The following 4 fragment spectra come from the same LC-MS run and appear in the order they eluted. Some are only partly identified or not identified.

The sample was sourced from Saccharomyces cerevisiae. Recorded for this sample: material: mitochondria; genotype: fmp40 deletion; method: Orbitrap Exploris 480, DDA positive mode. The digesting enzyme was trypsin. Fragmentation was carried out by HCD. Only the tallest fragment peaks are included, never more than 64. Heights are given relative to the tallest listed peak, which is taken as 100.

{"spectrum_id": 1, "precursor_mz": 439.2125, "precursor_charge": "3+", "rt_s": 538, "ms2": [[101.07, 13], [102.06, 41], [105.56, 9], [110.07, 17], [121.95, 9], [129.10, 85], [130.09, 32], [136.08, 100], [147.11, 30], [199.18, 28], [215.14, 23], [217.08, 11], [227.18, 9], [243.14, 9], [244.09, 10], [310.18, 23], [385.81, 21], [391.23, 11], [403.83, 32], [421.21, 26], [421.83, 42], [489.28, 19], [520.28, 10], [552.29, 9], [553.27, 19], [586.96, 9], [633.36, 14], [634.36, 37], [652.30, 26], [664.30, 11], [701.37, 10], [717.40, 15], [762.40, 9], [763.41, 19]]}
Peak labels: y1 at 147.11; y2 at 310.18; y4 at 553.27; b3 at 391.23; b4 at 520.28; y1-H2O at 129.10; y1-NH3 at 130.09; y3-NH3 at 421.21; y5-H2O at 664.30; immonium Q at 101.07; immonium E at 102.06; immonium Y at 136.08
Best match: YKVENEDQYK
Confidence in the match: 95%
Calculated monoisotopic mass: 1314.6092 Da
Protein's organism: Saccharomyces cerevisiae
Order not shown by the fragments: Y1-V3, N5-E6, D7-Q8

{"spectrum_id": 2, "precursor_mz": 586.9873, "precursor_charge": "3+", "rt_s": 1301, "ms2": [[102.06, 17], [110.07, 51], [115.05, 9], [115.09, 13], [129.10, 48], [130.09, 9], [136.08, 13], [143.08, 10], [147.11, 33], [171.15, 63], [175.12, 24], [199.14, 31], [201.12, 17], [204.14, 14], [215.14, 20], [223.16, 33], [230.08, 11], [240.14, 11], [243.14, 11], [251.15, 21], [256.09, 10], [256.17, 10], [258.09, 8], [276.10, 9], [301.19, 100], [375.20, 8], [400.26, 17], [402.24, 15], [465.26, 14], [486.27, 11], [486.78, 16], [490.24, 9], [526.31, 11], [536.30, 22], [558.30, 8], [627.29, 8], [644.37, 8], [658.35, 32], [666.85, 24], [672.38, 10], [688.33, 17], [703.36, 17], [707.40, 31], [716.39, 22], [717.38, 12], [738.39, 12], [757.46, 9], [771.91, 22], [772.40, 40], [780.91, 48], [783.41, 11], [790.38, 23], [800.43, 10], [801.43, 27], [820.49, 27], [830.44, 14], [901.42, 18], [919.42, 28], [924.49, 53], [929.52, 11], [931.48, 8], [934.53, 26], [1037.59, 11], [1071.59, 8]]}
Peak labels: no ion series assigned
Best match: unassigned

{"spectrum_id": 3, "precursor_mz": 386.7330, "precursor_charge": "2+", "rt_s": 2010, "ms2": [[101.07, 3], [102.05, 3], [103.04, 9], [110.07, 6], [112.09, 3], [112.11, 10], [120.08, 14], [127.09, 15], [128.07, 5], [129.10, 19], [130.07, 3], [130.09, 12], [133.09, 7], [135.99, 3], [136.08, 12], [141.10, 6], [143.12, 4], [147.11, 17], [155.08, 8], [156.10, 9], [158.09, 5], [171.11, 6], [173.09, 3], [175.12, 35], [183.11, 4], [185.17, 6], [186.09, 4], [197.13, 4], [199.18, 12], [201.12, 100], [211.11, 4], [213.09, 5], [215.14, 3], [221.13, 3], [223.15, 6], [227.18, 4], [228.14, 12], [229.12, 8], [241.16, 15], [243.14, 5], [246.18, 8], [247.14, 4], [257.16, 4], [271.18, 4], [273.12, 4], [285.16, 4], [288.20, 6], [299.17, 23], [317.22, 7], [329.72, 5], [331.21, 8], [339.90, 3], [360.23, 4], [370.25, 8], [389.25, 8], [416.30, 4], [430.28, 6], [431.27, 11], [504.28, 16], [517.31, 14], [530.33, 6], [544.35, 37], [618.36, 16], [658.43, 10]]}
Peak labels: y1 at 147.11; y2 at 246.18; y3 at 317.22; y4 at 431.27; y5 at 544.35; b2 at 229.12; y1-H2O at 129.10; y1-NH3 at 130.09; b2-H2O at 211.11; a2 at 201.12; int NAV at 285.16; int LNA at 299.17
Best match: DILNAVK
Confidence in the match: 90%
Calculated monoisotopic mass: 771.4491 Da
Protein's organism: Saccharomyces cerevisiae
Order not shown by the fragments: D1-I2

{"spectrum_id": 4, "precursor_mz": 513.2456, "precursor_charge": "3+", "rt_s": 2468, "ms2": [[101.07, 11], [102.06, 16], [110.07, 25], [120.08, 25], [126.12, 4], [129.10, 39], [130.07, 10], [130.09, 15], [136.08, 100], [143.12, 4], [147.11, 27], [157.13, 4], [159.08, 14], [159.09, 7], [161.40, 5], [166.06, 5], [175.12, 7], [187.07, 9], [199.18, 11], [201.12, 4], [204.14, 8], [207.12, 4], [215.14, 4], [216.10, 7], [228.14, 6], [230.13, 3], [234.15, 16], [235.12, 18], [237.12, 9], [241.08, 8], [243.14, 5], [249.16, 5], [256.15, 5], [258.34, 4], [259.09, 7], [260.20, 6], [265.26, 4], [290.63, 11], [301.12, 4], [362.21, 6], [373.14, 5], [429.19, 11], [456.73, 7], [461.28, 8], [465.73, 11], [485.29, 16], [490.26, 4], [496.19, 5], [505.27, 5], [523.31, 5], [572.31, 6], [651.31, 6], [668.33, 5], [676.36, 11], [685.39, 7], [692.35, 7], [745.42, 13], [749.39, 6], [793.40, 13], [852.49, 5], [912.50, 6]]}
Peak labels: no ion series assigned
Best match: unidentified